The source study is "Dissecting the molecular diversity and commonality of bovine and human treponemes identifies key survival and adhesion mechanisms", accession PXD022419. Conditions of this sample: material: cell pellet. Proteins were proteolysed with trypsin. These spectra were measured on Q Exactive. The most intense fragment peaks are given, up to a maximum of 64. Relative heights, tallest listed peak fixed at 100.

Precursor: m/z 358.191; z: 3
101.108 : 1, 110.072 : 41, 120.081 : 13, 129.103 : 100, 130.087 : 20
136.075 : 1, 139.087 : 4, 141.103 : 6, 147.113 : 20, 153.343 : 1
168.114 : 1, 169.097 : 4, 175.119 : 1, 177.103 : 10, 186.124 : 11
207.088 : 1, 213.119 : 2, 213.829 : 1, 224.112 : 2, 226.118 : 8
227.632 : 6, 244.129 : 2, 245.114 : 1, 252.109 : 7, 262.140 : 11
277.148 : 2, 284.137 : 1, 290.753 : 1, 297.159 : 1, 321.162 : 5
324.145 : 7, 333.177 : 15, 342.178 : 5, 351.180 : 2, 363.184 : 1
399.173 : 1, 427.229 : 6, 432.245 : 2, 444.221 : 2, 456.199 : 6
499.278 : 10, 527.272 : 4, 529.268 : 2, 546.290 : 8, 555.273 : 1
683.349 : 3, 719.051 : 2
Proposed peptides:
- GKGFHNVADK, probability 0.99
Bond coverage: 7 of 9 | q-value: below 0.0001 | Measured neutral mass: 1071.551 Da
Identified fragments: 101.108 -> immonium K, 110.072 -> immonium H, 120.081 -> immonium F, 129.103 -> y1-H2O, 130.087 -> y1-NH3, 147.113 -> y1, 168.114 -> b2-H2O, 169.097 -> b2-NH3, 186.124 -> b2, 226.118 -> b3-NH3, 244.129 -> y2-H2O, 245.114 -> y2-NH3, 252.109 -> HN internal, 262.140 -> y2, 321.162 -> b6^2, 333.177 -> y3, 342.178 -> y6^2, 351.180 -> HNV internal, 432.245 -> y4, 444.221 -> y8^2, 456.199 -> GFHN internal, 499.278 -> a5, 527.272 -> b5, 529.268 -> y5-NH3, 546.290 -> y5, 683.349 -> y6